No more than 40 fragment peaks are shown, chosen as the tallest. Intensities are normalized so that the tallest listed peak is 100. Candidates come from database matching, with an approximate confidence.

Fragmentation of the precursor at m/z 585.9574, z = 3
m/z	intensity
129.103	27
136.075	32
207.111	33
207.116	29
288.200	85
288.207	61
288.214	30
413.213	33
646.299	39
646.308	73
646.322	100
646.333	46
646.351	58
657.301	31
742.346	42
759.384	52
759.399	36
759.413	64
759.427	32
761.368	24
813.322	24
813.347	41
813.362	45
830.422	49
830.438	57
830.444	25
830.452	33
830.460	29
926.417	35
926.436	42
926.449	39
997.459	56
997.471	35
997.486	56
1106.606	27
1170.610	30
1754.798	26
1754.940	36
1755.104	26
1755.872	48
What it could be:
  AYDGKDYIALNEDLR: low
  AYDGKDYLALNEDLR: low
I/L variants: identical fragment masses.
Labelled peaks for the first candidate: 136.075 imm(Y) | 207.111 a2+ | 288.200 y2+ | 646.322 y5+ | 759.399 y6+ | 761.368 y13++ | 813.347 b7+ | 830.438 y7+ | 926.417 b8+ | 997.459 b9+ | 1106.606 y9+

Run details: The origin of the sample is Homo sapiens. No protease was used to prepare these peptides. MS used: TripleTOF 5600.